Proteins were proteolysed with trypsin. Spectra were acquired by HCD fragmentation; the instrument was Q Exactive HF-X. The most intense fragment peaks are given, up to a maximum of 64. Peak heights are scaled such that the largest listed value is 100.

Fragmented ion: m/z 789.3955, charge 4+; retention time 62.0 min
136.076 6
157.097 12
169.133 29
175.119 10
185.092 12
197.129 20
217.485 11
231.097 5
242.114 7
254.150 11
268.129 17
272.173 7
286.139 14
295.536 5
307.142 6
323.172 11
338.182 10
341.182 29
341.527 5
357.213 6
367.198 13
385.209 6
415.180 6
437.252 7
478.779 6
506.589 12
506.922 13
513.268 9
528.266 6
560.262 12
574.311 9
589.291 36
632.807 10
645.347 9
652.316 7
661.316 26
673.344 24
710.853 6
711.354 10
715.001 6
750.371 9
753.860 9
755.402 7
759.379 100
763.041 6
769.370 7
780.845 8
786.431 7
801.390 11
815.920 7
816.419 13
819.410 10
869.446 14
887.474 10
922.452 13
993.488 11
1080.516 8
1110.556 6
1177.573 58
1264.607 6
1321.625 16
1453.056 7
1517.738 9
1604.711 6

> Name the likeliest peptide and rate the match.
SPTVQK(+114.04)NPSGPSTELPVGSPSAYNAHVYR 0.98

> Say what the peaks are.
175.119: y1+ +R
338.182: y2+ +Y
437.252: y3+ +V
574.311: y4+ +H
645.347: y5+ +A
323.172: y5++
922.452: y7+ +YN
993.488: y8+ +A
1080.516: y9+ +S
1177.573: y10+ +P
589.291: y10++
1264.607: y11+ +S
632.807: y11++
1321.625: y12+ +G
661.316: y12++
710.853: y13++ +V
1517.738: y14+ +P
506.589: y14+++
815.920: y15++ +L
185.092: b2+ +SP
286.139: b3+ +T
385.209: b4+ +V
513.268: b5+ +Q
755.402: b6+ +K(+114.04)
869.446: b7+ +N
1110.556: b10+ +PSG
819.410: b15++
652.316: y12-H2O++
750.371: y14-H2O++
268.129: b3-H2O+
367.198: b4-H2O+
753.860: b14-H2O++
157.097: a2+
357.213: a4+
169.133: internal-PV-CO
197.129: internal-PV
231.097: internal-TE
242.114: internal-PSG
254.150: internal-PVG
341.182: internal-PVGS
415.180: internal-PSTE
528.266: internal-PSTEL
136.076: imm Y
506.922: y14+++ M+1
711.354: y13++ M+1
816.419: y15++ M+1